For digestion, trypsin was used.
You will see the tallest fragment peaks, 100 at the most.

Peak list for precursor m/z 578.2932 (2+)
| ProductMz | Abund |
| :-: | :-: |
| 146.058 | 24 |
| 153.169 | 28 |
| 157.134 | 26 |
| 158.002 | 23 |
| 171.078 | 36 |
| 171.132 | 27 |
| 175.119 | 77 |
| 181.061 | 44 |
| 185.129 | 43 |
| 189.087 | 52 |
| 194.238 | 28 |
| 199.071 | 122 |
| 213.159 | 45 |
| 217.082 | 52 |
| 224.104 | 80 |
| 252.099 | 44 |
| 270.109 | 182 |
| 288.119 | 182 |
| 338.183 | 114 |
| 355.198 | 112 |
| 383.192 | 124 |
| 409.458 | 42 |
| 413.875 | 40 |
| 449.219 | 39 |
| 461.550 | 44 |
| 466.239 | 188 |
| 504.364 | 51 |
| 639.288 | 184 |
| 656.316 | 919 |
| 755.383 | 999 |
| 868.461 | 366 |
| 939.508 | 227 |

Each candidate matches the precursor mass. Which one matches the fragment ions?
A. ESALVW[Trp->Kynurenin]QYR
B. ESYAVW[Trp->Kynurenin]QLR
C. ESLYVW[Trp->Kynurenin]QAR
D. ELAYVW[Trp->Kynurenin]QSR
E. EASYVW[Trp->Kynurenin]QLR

Select A (ESALVW[Trp->Kynurenin]QYR). A count of matched b and y ions gives 9 for A, 3 for B, 3 for C, 1 for D and 3 for E.

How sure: high
Peak assignments:
ion	m/z
y5	755.38
y4	656.32
y6	868.46
y7	939.51
y3	466.24
y4-NH3	639.29
b3-H2O	270.11
b3	288.12
b4-H2O	383.19
b2-H2O	199.07
y2	338.18
y1	175.12
b2	217.08
a2	189.09
int LV	213.16
int AL	185.13
y3-NH3	449.22
int AL-CO	157.13